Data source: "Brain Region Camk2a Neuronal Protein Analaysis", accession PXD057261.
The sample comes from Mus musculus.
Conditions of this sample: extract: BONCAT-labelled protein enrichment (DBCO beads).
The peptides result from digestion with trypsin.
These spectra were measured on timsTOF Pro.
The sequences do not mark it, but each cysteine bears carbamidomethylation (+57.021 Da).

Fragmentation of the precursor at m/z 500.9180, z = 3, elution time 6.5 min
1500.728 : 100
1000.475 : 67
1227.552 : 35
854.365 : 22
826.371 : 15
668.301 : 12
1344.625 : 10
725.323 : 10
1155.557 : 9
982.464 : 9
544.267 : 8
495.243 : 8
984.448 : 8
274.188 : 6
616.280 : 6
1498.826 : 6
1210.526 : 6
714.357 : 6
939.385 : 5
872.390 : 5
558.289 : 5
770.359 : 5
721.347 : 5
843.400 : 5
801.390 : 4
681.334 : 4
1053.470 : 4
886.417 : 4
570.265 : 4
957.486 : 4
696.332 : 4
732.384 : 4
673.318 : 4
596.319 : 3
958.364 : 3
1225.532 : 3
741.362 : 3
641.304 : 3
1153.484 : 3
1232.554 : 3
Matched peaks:
274.188  y2
495.243  parent-NH3+++
544.267  b5
616.280  y11++
714.357  y6-NH3
770.359  b7
843.400  y7-NH3
939.385  b9-NH3
957.486  y8
1210.526  b11-NH3
1227.552  b11
1344.625  y12
1500.728  parent
Rank 1: RLGCGPEGERDVR, probable, 90%
Formula: C59H101N23O21S
Mass error: +3.9 ppm
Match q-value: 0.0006
Protein: Protein kinase C alpha type (Prkca, P20444)
Position in protein: 580-592
Protein's organism: Mus musculus
Residues whose order the peaks leave open: G3-G5, P6-E7, G8-D11, V12-R13